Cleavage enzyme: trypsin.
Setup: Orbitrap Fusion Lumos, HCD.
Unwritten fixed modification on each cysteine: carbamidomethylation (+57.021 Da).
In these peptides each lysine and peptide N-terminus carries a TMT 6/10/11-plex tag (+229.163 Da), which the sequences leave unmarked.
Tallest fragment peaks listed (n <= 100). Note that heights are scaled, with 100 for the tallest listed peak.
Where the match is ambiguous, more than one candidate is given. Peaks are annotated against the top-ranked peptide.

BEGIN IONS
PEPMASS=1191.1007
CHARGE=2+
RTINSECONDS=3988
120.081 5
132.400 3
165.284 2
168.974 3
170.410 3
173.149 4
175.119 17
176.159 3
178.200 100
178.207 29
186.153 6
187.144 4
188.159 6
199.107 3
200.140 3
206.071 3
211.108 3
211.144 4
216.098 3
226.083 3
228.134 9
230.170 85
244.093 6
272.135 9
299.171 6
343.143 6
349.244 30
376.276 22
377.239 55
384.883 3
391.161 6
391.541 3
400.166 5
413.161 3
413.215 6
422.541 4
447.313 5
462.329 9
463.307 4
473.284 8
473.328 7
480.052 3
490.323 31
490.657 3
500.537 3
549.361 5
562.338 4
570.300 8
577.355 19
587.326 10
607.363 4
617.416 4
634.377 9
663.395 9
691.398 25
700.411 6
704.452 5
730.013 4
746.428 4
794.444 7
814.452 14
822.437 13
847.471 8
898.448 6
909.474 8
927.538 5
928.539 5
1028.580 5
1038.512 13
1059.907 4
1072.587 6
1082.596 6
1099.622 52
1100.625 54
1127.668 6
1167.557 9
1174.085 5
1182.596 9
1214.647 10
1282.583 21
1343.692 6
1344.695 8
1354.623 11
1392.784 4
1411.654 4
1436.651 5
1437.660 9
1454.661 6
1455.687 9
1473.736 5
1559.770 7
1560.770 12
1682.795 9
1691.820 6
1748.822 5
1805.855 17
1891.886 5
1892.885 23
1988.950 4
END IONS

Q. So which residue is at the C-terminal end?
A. Arginine (R)

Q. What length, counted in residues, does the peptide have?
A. It contains 20 residues.

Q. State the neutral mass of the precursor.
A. Evaluating 2 × (m/z − 1.00728) gives 2380.187 Da.

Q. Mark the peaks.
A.
- y1 +R, 175.119
- y4 +AIN, 473.284
- y5 +N, 587.326
- y6 +L, 700.411
- y7 +N, 814.452
- y8 +L, 927.538
- y9 +T, 1028.580
- y10 +A, 1099.622
- y11 +D, 1214.647
- y12 +E, 1343.692
- y14 +SE, 1559.770
- y18, 1891.886
- b1 +F, 377.239
- b2 +L, 490.323
- b3 +S, 577.355
- b4 +G, 634.377
- b5 +G, 691.398
- b6 +M, 822.437
- b7 +S, 909.474
- b8 +E, 1038.512
- b9 +E, 1167.557
- b10 +D, 1282.583
- b12 +AT, 1454.661
- y2-NH3, 272.135
- y5-NH3, 570.300
- y10-NH3, 1082.596
- b12-H2O, 1436.651
- a1, 349.244
- a2, 462.329
- a3, 549.361
- a6, 794.444
- prec-NH3²⁺, 1182.596
- internal LN-CO, 200.140
- internal LN, 228.134
- internal LNA, 299.171
- internal NLNA, 413.215
- immonium F, 120.081
- whole tag, 230.170
- y8 M+1, 928.539
- y10 M+1, 1100.625
- y12 M+1, 1344.695
- b12-H2O M+1, 1437.660
- y14 M+1, 1560.770

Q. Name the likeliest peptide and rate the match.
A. FLSGGMSEEDATLNLNAINR - 0.99

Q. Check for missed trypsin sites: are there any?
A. No missed cleavages.

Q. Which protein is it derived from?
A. Fructose-bisphosphate aldolase B (Aldob, Q91Y97), residues 270 to 289.